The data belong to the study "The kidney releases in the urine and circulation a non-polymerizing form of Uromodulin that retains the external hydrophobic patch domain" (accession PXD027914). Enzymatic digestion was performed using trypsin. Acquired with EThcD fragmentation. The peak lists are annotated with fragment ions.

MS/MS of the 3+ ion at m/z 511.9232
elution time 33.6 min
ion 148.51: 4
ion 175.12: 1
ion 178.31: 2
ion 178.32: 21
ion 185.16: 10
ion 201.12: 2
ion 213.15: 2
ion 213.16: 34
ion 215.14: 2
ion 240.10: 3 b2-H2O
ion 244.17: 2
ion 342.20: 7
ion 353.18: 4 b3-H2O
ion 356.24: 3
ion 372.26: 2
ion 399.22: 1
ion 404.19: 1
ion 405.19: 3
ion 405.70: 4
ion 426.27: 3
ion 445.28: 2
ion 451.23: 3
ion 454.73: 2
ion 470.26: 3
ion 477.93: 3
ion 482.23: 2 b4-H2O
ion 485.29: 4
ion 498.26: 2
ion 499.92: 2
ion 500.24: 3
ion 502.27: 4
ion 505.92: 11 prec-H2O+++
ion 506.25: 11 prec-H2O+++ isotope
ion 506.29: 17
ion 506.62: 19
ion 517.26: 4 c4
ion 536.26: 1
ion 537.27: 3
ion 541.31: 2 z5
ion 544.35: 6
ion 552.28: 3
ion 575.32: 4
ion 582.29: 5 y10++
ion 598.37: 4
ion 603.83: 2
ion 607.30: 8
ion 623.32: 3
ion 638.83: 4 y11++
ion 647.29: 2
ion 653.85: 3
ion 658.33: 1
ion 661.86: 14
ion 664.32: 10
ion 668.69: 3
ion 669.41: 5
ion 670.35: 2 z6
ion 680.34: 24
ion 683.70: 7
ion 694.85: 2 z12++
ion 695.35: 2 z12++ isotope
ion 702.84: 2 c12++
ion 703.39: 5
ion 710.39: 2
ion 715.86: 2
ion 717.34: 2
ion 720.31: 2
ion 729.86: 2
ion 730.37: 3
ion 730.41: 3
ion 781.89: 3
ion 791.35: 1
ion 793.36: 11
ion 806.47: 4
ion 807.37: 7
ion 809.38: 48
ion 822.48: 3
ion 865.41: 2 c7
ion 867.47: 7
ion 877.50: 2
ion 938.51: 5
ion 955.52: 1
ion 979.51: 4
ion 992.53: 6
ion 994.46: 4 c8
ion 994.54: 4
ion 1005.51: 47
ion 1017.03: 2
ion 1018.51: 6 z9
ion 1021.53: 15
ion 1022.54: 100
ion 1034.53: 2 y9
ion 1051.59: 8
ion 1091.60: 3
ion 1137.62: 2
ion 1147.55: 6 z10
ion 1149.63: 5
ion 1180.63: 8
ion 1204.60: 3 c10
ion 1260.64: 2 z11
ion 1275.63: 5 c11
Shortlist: {"EQLENHPELPAEK": 0.90}
Mods: none
Chemical formula: C66H104N18O24
Monoisotopic mass: 1532.7471 Da
Precursor error: +0.4 ppm
Bond coverage: 9 of 12
Observed mass: 1532.748 Da
Order not fixed by the main ion series: N5-P7, L9-P10
Further peaks fit a co-eluting peptide: IVEGATFER (2+), giving 175.12: y1, 213.16: b2, 342.20: b3, 399.22: b4, 451.23: y3, 470.26: b5, 552.28: y4, 623.32: y5, 680.34: y6, 809.38: y7